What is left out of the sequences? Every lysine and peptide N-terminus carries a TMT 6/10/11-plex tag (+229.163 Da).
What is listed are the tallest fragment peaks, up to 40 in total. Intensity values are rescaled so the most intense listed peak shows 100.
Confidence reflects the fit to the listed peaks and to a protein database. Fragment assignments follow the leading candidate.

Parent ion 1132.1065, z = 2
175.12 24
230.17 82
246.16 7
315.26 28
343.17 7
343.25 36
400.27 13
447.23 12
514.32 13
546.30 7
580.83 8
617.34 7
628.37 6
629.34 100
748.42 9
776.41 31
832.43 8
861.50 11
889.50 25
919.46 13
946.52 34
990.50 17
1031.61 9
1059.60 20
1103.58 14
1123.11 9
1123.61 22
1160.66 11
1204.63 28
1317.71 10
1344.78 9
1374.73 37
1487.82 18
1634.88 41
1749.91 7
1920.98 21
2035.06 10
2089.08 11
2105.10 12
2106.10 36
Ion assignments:
175.12: y1
230.17: whole tag
246.16: y2
315.26: a1
343.17: y3-NH3
343.25: b1
400.27: b2
447.23: y4
514.32: b3
546.30: y5
617.34: y6
629.34: b4
748.42: a5
776.41: b5
832.43: y8
861.50: a6
889.50: b6
919.46: y9
946.52: b7
990.50: y10
1031.61: a8
1059.60: b8
1103.58: y11
1123.11: prec-H2O^2
1123.61: prec-NH3^2
1160.66: b9
1204.63: y12
1317.71: y13
1344.78: b11
1374.73: y14
1487.82: y15
1634.88: y16
1749.91: y17
1920.98: y19
Plausible peptides:
#1 LGNDFLGITLASSQAVSNAR (very high, 99%)
Chemical formula: C95[13C]4H164N27[15N]O32
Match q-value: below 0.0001
Protein match: Glyoxalase domain-containing protein 4 (GLOD4, K9KCF1)
Species: Equus caballus
Precursor neutral mass: 2262.198 Da
Residues whose order the peaks leave open: S13-Q14, S17-N18

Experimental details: Species sampled: Equus caballus. Cleavage enzyme: trypsin. Run on Q Exactive HF.